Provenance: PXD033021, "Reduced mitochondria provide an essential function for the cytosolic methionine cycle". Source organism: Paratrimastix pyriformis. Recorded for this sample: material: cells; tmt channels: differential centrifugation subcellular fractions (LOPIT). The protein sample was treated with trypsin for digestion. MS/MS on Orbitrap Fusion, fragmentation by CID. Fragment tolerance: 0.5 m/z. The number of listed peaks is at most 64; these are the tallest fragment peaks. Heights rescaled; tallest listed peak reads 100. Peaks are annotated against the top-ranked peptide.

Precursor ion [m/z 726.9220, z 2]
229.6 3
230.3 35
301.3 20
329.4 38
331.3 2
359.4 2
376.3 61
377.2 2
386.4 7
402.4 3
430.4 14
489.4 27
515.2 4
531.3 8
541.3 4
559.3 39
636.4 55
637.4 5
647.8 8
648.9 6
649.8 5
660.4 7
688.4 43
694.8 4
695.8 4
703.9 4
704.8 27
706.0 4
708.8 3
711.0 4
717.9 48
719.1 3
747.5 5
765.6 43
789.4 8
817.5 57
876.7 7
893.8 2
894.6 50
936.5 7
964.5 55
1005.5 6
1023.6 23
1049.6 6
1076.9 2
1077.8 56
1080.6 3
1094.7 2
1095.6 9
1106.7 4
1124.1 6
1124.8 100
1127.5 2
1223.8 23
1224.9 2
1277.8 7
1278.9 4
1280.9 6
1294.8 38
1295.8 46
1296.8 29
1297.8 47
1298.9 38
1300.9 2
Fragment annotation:
301.3,a1
329.4,b1
359.4,y1-NH3
376.3,y1
377.2,y1 13C
402.4,a2
430.4,b2
489.4,y2
531.3,a3
541.3,b3-H2O
559.3,b3
636.4,y3
637.4,y3 13C
660.4,a4
688.4,b4
717.9,p-H2O^2+
747.5,y4-H2O
765.6,y4
789.4,a5
817.5,b5
876.7,y5-H2O
894.6,y5
936.5,a6
964.5,b6
1005.5,y6-H2O
1023.6,y6
1049.6,a7
1077.8,b7
1106.7,y7-H2O
1124.8,y7
Call: [+229.1629]-VTEEEFIK[+229.1629]
Confidence: secure, 99%
Alternatives: nothing close
Chemical formula: C61[13C]8H111N11[15N]2O20
Calculated monoisotopic mass: 1451.8277 Da
Error: +1.2 ppm
Explained intensity: 67%
Bonds covered: 7 of 7
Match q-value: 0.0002
Protein: HECT E3 ubiquitin ligase (PAPYR_1323, A0ABQ8UTH5)
Residues: 4983-4990
Taxon: Paratrimastix pyriformis
Neutral mass: 1451.829 Da
Residues whose order the peaks leave open: none